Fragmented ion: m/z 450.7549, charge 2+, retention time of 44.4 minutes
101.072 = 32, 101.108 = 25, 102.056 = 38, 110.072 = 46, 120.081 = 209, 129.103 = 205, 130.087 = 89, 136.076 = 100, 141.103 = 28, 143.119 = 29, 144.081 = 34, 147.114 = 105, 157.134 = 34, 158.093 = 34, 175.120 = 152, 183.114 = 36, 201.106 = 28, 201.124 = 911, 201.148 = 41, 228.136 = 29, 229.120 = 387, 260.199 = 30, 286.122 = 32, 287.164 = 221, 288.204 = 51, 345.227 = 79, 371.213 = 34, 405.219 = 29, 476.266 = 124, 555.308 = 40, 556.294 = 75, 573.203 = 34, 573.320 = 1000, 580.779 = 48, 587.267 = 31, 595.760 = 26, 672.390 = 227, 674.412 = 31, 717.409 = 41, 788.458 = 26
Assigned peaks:
mz,ion
158.093,y1-NH3
175.120,y1
201.124,a2
229.120,b2
286.122,internal PMG
287.164,y5^2+
288.204,y2
345.227,y3
476.266,y4
556.294,y5-NH3
573.320,y5
672.390,y6
Candidate: DIVPMGIR, probability 99%
Mods: none
Calculated mass: 899.4899 Da
Stretches of unproven order: D1-I2

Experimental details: Sample origin: Saccharomyces cerevisiae. Proteins were digested with trypsin. The experiment used HCD for fragmentation.